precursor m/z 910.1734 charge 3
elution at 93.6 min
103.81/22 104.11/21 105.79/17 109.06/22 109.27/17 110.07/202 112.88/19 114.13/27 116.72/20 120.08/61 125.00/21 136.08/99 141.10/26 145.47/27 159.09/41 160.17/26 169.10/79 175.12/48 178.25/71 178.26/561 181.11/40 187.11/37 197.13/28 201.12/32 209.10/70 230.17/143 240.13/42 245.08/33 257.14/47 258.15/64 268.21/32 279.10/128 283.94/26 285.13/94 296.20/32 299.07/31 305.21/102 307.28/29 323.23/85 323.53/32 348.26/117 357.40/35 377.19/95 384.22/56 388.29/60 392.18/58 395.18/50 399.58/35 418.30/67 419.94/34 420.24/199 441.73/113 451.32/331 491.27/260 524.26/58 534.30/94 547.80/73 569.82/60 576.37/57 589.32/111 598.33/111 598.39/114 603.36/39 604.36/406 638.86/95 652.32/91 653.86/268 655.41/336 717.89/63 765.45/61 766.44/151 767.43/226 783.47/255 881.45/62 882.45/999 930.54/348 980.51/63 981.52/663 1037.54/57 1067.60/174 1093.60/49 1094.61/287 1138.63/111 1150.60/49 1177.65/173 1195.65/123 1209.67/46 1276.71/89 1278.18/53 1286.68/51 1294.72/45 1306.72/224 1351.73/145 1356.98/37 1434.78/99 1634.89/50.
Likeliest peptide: (+304.21)-DALYDVITVGAPAAHFQGFK(+304.21)
Estimated confidence: 0.99
Close rivals: none in contention
Modifications: a TMTpro tag on the N-terminus and a TMTpro tag on K20; Molecular formula: C115[13C]14H196N26[15N]4O34; Calculated monoisotopic mass: 2727.4881 Da; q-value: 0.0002; Protein: Type II inositol 3,4-bisphosphate 4-phosphatase (Inpp4b, Q6P1Y8); Location: 341-360; Neutral mass: 2727.498 Da
Peak labels:
* 110.07 = immonium H
* 120.08 = immonium F
* 136.08 = immonium Y
* 141.10 = int AP-CO
* 169.10 = int AP
* 181.11 = int AH-CO
* 201.12 = int TV
* 209.10 = int AH
* 240.13 = int APA
* 257.14 = int HF-CO
* 258.15 = int TVG
* 279.10 = int YD
* 285.13 = int HF
* 305.21 = whole tag
* 377.19 = int PAAH
* 392.18 = int LYD
* 420.24 = b(1)
* 451.32 = y(1)
* 524.26 = int PAAHF
* 534.30 = y(6)++
* 569.82 = y(7)++
* 576.37 = a(3)
* 598.39 = y(2)
* 604.36 = b(3)
* 652.32 = int PAAHFQ
* 653.86 = y(9)++
* 655.41 = y(3)
* 717.89 = y(11)++
* 765.45 = y(4)-H2O
* 766.44 = y(4)-NH3
* 767.43 = b(4)
* 783.47 = y(4)
* 882.45 = b(5)
* 930.54 = y(5)
* 981.52 = b(6)
* 1037.54 = b(17)++
* 1067.60 = y(6)
* 1094.61 = b(7)
* 1138.63 = y(7)
* 1177.65 = b(8)-H2O
* 1195.65 = b(8)
* 1209.67 = y(8)
* 1276.71 = b(9)-H2O
* 1294.72 = b(9)
* 1306.72 = y(9)
* 1351.73 = b(10)
* 1434.78 = y(11)
* 1634.89 = y(13)

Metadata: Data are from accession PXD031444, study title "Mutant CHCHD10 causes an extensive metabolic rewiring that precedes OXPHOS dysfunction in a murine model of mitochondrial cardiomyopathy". Material from Mus musculus was analysed. The sample: material: heart. The proteins were cleaved with trypsin. The spectra come from Orbitrap Fusion Lumos, and fragmentation was by HCD.